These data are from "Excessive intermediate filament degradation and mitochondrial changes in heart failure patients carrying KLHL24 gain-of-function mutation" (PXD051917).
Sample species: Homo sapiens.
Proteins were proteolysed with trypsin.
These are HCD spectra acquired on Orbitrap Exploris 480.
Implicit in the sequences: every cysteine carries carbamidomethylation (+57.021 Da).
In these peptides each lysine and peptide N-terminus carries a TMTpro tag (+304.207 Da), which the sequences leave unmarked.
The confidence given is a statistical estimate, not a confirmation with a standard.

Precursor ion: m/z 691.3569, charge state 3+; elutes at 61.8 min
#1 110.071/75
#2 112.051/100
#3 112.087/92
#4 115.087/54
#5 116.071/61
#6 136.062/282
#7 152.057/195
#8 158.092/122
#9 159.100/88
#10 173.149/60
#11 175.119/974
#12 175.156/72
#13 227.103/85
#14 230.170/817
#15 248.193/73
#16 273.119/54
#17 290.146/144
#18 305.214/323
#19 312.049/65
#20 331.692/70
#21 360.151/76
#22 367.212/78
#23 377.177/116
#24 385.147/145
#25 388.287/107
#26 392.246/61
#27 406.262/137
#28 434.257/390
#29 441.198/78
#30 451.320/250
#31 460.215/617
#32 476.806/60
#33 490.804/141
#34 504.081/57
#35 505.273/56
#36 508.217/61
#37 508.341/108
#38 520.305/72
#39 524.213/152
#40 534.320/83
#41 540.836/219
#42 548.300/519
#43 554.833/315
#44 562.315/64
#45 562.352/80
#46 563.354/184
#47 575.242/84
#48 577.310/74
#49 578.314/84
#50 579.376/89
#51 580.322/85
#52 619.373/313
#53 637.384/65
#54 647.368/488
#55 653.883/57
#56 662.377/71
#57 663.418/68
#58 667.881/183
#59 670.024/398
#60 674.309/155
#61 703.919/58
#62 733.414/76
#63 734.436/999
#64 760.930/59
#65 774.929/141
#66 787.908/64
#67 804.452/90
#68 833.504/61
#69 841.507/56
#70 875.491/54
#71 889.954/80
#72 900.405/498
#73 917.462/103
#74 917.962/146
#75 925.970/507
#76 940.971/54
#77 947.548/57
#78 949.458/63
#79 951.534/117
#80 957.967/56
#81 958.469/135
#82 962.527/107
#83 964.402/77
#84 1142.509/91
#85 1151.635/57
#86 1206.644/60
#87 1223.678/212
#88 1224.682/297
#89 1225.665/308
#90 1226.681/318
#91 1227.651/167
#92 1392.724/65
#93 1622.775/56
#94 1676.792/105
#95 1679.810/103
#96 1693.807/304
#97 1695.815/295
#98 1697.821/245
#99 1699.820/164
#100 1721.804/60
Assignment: EKNQPEVDM[Oxidation]SDR
ID confidence: 98%
Theoretical neutral mass: 2071.0501 Da
Precursor error: -0.6 ppm
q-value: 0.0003
From protein: Ras suppressor protein 1 (RSU1, Q15404)
Residues the ladder does not order: K2-N3, P5-E6, V7-D8
Marked peaks:
- 112.087: R-NH3 immonium
- 158.092: y1-NH3
- 175.119: y1
- 273.119: y2-NH3
- 290.146: y2
- 305.214: whole tag
- 360.151: y3-NH3
- 377.177: y3
- 406.262: a1
- 434.257: b1
- 460.215: y4-CH4SO
- 490.804: b3(2+)
- 524.213: y4
- 554.833: b4(2+)
- 575.242: y5-CH4SO
- 667.881: b6(2+)
- 670.024: parent-CH4SO(3+)
- 674.309: y6-CH4SO
- 774.929: b8(2+)
- 900.405: y8-CH4SO
- 940.971: b11-NH3(2+)
- 964.402: y8
- 1142.509: y10-CH4SO
Probable co-eluting peptide: ENVPGEK [z=2] - y1 451.320, b2 548.300, y3 637.384, b3 647.368, y4 734.436, y5 833.504, y6 947.548